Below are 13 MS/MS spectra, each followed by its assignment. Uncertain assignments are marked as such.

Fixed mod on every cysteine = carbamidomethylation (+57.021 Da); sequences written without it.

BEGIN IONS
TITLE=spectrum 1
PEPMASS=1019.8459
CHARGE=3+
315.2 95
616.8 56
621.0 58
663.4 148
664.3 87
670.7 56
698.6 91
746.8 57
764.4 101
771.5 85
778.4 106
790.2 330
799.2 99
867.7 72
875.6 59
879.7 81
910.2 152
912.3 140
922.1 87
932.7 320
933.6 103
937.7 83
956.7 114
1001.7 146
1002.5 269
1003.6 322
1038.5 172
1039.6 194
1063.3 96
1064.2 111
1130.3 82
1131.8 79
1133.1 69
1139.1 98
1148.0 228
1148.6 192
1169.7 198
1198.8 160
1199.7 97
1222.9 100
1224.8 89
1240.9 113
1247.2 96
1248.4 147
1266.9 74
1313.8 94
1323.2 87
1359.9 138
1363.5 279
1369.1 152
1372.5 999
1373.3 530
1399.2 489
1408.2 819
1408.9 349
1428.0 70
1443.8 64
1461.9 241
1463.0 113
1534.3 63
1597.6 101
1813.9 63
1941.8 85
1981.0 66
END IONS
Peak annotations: 315.2 (y3); 621.0 (y12^2+); 663.4 (b8); 764.4 (b9); 790.2 (y16-18^2+); 799.2 (y16^2+); 932.7 (b11); 933.6 (b11 isotope); 1001.7 (a12); 1148.0 (y23^2+); 1169.7 (y11); 1222.9 (b26^2+); 1224.8 (y25-18^2+); 1240.9 (y12); 1313.8 (b28-18^2+); 1363.5 (b29-18^2+); 1372.5 (b29^2+); 1408.2 (b30^2+); 1461.9 (b16); 1463.0 (b16 isotope)
Suggested sequence: GPPAPATATPAPTSPFPSATAGSM[+15.9949]TYSLVAPK - fairly high, 90%
PTMs: oxidation on M24 | Elemental formula: C137H213N33O44S | Theoretical neutral mass: 3056.5165 Da | Mass error: -0.2 ppm | Bond coverage: 9 of 31

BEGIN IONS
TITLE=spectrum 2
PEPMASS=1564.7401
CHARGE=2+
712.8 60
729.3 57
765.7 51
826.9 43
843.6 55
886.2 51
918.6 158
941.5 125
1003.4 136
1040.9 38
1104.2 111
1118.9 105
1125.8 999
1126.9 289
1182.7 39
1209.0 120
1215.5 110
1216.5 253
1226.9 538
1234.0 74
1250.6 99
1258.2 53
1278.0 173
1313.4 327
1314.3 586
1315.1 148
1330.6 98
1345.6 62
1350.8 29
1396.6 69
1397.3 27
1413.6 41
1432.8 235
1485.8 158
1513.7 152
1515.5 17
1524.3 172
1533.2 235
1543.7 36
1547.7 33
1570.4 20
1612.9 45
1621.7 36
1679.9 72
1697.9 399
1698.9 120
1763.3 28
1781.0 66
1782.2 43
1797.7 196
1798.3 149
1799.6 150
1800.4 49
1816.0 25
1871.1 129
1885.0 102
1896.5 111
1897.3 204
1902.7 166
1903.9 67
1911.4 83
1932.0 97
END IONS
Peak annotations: 729.3 (b7); 843.6 (b8); 941.5 (y9); 1104.2 (b11); 1125.8 (y11); 1126.9 (y11 isotope); 1215.5 (b12-18); 1216.5 (b12-17); 1226.9 (y12); 1313.4 (b13-17 or y13); 1314.3 (y26^2+); 1330.6 (b13); 1413.6 (b14-18); 1513.7 (y15); 1679.9 (y17-18); 1697.9 (y17); 1698.9 (y17 isotope); 1781.0 (y18-18); 1782.2 (y18-18 isotope); 1797.7 (b18-18); 1902.7 (b19)
Suggested sequence: DPSSNDINGGM[+15.9949]EPTPSTVSTPSPSADLLGLR - fairly high, 90%
PTMs: oxidation on M11 | Elemental formula: C129H210N36O52S | Theoretical neutral mass: 3127.4616 Da | Mass error: +1.3 ppm | Bond coverage: 10 of 30

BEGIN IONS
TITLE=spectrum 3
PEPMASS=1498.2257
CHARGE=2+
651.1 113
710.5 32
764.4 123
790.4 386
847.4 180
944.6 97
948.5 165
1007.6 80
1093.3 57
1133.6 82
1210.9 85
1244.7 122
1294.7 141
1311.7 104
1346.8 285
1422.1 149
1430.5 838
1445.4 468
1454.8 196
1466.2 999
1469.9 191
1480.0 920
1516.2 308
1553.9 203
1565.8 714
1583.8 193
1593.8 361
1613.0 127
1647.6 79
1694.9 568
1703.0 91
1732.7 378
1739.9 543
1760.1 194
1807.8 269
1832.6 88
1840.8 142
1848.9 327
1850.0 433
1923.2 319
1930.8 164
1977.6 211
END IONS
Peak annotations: 651.1 (y6); 764.4 (b7); 1133.6 (y10); 1430.5 (y13); 1454.8 (y26^2+); 1565.8 (b14); 1593.8 (y14); 1694.9 (y15); 1807.8 (y16); 1923.2 (y17)
Suggested sequence: SM[+15.9949]TSVLEPVLDLTYPVTSM[+15.9949]FTGSAFNR - fairly high, 90%
PTMs: oxidation on M2 and oxidation on M19 | Elemental formula: C132H207N31O44S2 | Theoretical neutral mass: 2994.4355 Da | Mass error: +0.5 ppm | Bond coverage: 9 of 26

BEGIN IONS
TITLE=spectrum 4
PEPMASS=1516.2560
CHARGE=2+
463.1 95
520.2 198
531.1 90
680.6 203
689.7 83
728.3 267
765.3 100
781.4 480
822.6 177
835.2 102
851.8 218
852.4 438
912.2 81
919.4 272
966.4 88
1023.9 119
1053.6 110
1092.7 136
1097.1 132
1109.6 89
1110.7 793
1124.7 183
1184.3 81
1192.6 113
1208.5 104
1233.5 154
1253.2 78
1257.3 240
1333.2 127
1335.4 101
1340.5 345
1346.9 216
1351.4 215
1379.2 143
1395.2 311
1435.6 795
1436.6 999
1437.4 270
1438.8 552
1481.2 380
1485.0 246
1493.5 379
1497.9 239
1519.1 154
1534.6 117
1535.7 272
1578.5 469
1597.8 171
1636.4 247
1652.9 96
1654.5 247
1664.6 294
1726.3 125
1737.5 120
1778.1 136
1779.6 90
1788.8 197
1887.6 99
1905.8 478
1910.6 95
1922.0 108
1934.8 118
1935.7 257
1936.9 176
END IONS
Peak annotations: 781.4 (y7); 852.4 (y8); 1109.6 (y11); 1184.3 (b12); 1208.5 (y12); 1435.6 (y15); 1497.9 (b15); 1534.6 (y16); 1934.8 (y20)
Suggested sequence: GQSALVGSSYM[+15.9949]SALEVGGLVGSIAAGYLSDR - medium, 75%; alternatively QGSALVGSSYM[+15.9949]SALEVGGLVGSIAAGYLSDR - very low, 15%

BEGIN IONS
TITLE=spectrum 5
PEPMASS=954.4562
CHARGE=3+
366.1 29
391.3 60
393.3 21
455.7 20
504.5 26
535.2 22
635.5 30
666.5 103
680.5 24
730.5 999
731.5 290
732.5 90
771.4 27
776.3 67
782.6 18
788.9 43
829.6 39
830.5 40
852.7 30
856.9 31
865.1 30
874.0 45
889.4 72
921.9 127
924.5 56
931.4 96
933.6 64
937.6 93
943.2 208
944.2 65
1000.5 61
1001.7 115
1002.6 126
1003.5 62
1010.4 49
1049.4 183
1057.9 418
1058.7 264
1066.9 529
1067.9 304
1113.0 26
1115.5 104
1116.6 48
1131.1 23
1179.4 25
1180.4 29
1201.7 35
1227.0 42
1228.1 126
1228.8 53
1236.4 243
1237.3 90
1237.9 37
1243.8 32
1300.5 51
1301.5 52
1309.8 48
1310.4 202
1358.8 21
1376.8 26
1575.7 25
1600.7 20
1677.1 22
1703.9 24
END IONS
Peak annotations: 391.3 (y3); 504.5 (y4); 730.5 (b13^2+ or y6); 776.3 (b7); 829.6 (y7); 874.0 (y15^2+); 889.4 (b8); 921.9 (y16-17^2+ or y16-18^2+); 1002.6 (b9); 1003.5 (b9 isotope); 1057.9 (b19-18^2+ or b19-17^2+); 1066.9 (b19^2+); 1115.5 (b10); 1116.6 (b10 isotope); 1236.4 (b22^2+); 1300.5 (b23-18^2+); 1309.8 (b23^2+); 1358.8 (b12); 1600.7 (y14-18); 1703.9 (b15)
Suggested sequence: GKEQAM[+15.9949]DLIIQDTDENTNVPEIM[+15.9949]PK - high, 99%
PTMs: oxidation on M6 and oxidation on M23 | Elemental formula: C119H197N31O46S2 | Theoretical neutral mass: 2860.3470 Da | Mass error: -0.1 ppm | Bond coverage: 11 of 24

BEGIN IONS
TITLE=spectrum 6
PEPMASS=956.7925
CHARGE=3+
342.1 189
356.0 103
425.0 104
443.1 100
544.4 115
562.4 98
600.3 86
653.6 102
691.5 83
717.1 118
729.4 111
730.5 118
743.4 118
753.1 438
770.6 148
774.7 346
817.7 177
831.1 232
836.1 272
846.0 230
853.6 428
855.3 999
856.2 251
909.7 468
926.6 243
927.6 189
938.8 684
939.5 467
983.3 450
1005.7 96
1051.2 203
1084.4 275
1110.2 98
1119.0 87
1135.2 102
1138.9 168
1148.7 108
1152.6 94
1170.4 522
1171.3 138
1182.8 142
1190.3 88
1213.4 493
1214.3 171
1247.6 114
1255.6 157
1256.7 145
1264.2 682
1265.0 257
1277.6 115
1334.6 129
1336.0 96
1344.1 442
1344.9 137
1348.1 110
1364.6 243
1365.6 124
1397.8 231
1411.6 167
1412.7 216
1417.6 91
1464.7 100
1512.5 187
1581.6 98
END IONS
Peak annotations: 342.1 (y2); 443.1 (y3); 753.1 (b14^2+); 909.7 (b17^2+); 983.3 (b18^2+); 1051.2 (y9); 1084.4 (b20^2+); 1110.2 (y20-18^2+); 1119.0 (y20^2+); 1170.4 (b22^2+); 1213.4 (y22^2+); 1264.2 (b24^2+); 1334.6 (y24^2+); 1344.1 (b25^2+); 1364.6 (y12); 1365.6 (y12 isotope)
Suggested sequence: TVDKSTGKPTLYNVSLIM[+15.9949]SDTASTCY - fairly high, 90%
PTMs: oxidation on M18 | Elemental formula: C122H198N30O45S2 | Theoretical neutral mass: 2867.3569 Da | Mass error: -0.4 ppm | Bond coverage: 11 of 25

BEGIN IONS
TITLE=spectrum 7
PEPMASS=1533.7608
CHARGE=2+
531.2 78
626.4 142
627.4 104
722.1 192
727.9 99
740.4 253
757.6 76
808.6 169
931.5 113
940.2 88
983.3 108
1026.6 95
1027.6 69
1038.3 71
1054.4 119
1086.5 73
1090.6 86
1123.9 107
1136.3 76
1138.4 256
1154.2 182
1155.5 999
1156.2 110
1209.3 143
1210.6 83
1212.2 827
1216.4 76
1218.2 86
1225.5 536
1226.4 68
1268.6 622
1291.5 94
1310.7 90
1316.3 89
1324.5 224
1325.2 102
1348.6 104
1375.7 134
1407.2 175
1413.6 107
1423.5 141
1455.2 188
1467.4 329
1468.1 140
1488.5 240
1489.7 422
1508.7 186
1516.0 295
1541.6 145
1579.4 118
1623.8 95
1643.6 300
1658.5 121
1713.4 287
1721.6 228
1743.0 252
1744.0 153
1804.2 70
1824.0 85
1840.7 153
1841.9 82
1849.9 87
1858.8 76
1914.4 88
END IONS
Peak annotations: 531.2 (b5); 740.4 (b7-17); 1026.6 (y10); 1027.6 (y10 isotope); 1038.3 (b10-17); 1136.3 (y11-18); 1155.5 (y23^2+); 1209.3 (b12); 1212.2 (y24^2+); 1225.5 (y12); 1226.4 (y12 isotope); 1268.6 (y25^2+); 1324.5 (b13 or y13); 1325.2 (y26^2+); 1375.7 (y27^2+); 1423.5 (b14); 1467.4 (y29-18^2+); 1643.6 (y16); 1840.7 (y18-17)
Suggested sequence: DSNTILLPSNPGDVTSMVAQAM[+15.9949]GVYGALTK - fairly high, 90%
PTMs: oxidation on M22 | Elemental formula: C131H216N34O46S2 | Theoretical neutral mass: 3065.5049 Da | Mass error: +0.7 ppm | Bond coverage: 9 of 29

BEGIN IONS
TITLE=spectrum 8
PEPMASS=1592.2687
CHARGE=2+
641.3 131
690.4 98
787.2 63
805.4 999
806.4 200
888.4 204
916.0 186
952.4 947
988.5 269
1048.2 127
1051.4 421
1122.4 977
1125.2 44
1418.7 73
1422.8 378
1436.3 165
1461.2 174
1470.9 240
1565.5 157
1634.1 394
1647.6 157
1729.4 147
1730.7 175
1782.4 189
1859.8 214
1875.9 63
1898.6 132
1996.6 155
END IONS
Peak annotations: 690.4 (y6-18); 805.4 (y7); 806.4 (y7 isotope); 888.4 (b9); 952.4 (y8); 1051.4 (y9); 1122.4 (y10); 1418.7 (y13-18); 1436.3 (y13); 1565.5 (y14); 1730.7 (b17-17); 1875.9 (b18); 1996.6 (y18)
Suggested sequence: TAELSVVSTSVISEQSEQSVAVM[+15.9949]PEPSM[+15.9949]TK - fairly high, 90%
PTMs: oxidation on M23 and oxidation on M28 | Elemental formula: C132H223N33O53S2 | Theoretical neutral mass: 3182.5210 Da | Mass error: +0.6 ppm | Bond coverage: 9 of 29

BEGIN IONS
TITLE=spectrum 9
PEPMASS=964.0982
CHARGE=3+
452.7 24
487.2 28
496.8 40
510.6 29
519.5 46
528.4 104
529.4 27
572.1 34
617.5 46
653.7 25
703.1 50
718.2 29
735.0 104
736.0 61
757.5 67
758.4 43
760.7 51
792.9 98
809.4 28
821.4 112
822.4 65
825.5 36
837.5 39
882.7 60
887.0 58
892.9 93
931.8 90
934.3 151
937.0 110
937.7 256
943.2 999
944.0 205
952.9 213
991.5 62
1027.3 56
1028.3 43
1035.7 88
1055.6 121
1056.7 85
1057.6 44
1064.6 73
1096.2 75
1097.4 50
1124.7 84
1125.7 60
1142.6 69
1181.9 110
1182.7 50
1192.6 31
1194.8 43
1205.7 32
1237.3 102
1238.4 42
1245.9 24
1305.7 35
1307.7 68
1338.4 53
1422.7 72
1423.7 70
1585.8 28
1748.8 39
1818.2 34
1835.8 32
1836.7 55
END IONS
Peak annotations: 487.2 (y5-17); 528.4 (y10^2+); 617.5 (y6); 735.0 (y13^2+); 809.4 (a8); 821.4 (y8); 822.4 (y8 isotope); 837.5 (b8); 892.9 (y24^3+); 1035.7 (b18^2+); 1055.6 (y10); 1056.7 (y10 isotope); 1096.2 (y19^2+); 1124.7 (y20^2+); 1142.6 (y11); 1181.9 (y21^2+); 1192.6 (b11); 1237.3 (y22-17^2+); 1305.7 (y12); 1307.7 (b12); 1338.4 (y24^2+); 1422.7 (b13); 1423.7 (b13 isotope); 1585.8 (b14); 1748.8 (b15); 1835.8 (b16)
Suggested sequence: TNNAQNGHLLEDDYYSPHGM[+15.9949]LANGSR - high, 99%
PTMs: oxidation on M20 | Elemental formula: C120H180N38O44S | Theoretical neutral mass: 2889.2736 Da | Mass error: -0.3 ppm | Bond coverage: 13 of 25

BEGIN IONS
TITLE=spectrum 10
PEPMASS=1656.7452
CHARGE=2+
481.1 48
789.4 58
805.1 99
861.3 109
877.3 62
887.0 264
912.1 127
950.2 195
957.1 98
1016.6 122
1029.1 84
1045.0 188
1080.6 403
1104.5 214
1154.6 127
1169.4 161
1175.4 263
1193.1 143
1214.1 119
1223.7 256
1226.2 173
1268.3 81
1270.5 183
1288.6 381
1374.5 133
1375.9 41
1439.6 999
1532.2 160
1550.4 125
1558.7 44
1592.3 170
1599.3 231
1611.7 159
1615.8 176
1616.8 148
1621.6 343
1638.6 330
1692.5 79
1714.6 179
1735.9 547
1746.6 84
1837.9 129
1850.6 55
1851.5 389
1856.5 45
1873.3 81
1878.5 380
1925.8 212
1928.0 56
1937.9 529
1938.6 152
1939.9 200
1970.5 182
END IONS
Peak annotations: 805.1 (b7); 1080.6 (y9); 1104.5 (b10); 1169.4 (y21^2+); 1175.4 (b11); 1270.5 (b12-18); 1288.6 (b12); 1375.9 (b13); 1439.6 (y12); 1621.6 (y14-17); 1638.6 (y14); 1735.9 (y15); 1850.6 (y16); 1937.9 (y17)
Suggested sequence: FTEQVEAAVEALSSDPAQPM[+15.9949]DENEFIDASR - fairly high, 90%
PTMs: oxidation on M20 | Elemental formula: C140H214N36O55S | Theoretical neutral mass: 3311.4776 Da | Mass error: -0.5 ppm | Bond coverage: 11 of 29

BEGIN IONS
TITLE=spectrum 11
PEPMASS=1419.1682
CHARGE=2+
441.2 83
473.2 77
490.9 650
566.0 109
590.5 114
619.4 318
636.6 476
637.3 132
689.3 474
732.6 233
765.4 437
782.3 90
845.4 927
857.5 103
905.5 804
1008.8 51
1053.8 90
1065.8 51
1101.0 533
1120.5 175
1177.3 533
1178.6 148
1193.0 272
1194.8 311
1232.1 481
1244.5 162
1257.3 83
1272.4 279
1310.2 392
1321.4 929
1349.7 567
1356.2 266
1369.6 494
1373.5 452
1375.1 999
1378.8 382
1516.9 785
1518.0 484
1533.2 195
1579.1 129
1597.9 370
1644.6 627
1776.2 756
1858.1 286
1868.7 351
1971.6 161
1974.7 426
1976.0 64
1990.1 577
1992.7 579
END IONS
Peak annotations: 619.4 (y6); 845.4 (y8); 1101.0 (y20^2+); 1232.1 (y22^2+); 1321.4 (b11); 1516.9 (y14); 1518.0 (y14 isotope); 1533.2 (b13); 1644.6 (y15); 1974.7 (b17-18); 1976.0 (b17-17); 1992.7 (b17)
Suggested sequence: NLM[+15.9949]DFDPQTDQPDQLFALLESAANK - fairly high, 90%
PTMs: oxidation on M3 | Elemental formula: C123H189N31O44S | Theoretical neutral mass: 2836.3225 Da | Mass error: -0.2 ppm | Bond coverage: 7 of 24

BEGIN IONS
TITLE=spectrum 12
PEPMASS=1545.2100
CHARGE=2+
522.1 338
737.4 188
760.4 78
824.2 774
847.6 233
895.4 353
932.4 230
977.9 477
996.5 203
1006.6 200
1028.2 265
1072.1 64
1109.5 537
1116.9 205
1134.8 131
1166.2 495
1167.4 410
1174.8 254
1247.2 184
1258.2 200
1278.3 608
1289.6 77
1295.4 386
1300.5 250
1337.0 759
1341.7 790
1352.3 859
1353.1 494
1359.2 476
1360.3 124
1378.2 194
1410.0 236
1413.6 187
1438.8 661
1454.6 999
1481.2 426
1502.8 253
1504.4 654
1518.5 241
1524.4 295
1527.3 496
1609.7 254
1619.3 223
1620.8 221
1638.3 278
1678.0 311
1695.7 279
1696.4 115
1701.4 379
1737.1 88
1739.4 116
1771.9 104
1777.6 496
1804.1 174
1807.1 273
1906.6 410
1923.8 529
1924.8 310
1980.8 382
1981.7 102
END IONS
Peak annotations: 737.4 (y7); 760.4 (b7-18); 824.2 (y8); 895.4 (y9); 996.5 (y10); 1109.5 (y11); 1166.2 (y12 or b11); 1295.4 (y13); 1352.3 (y14); 1695.7 (y17); 1923.8 (y19); 1924.8 (y19 isotope); 1980.8 (b19); 1981.7 (b19 isotope)
Suggested sequence: DVSSFLETTADVEEITGEGLTASGSGDVM[+15.9949]R - fairly high, 90%
PTMs: oxidation on M29 | Elemental formula: C127H205N33O54S | Theoretical neutral mass: 3088.4030 Da | Mass error: +0.8 ppm | Bond coverage: 9 of 29

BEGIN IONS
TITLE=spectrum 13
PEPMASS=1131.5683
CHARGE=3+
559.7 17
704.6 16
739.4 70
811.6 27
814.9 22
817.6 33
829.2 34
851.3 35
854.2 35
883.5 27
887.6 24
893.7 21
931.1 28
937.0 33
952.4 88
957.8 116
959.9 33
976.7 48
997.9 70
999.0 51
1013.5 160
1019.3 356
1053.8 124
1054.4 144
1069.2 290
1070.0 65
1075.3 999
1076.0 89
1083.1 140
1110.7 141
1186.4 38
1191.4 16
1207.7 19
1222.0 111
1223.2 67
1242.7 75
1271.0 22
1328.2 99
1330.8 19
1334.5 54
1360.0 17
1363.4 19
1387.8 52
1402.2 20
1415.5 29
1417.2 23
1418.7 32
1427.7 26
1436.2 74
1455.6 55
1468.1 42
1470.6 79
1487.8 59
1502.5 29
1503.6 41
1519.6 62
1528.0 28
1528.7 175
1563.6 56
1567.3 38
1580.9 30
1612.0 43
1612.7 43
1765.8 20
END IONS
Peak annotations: 739.4 (y6); 854.2 (y7); 957.8 (y28^3+ or b30-18^3+); 1019.3 (y30^3+); 1075.3 (y32^3+); 1083.1 (b33^3+); 1186.4 (b25^2+); 1222.0 (b26^2+); 1502.5 (b31^2+); 1528.0 (y30^2+); 1612.0 (y32^2+)
Suggested sequence: AVPAPSPGPTHNSPELGRPPAAGVLAPDM[+15.9949]SDKDK - fairly high, 90%
PTMs: oxidation on M29 | Elemental formula: C146H234N42O49S | Theoretical neutral mass: 3391.6831 Da | Mass error: +0.0 ppm | Bond coverage: 8 of 33

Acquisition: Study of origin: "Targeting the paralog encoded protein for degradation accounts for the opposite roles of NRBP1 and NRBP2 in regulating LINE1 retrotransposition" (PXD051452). Sample from Homo sapiens. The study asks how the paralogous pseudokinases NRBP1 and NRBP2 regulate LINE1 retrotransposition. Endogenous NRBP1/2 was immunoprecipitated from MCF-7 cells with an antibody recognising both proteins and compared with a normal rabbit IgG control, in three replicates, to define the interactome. The proteins had been digested by trypsin. Expect fragment mass errors of up to 0.5 m/z.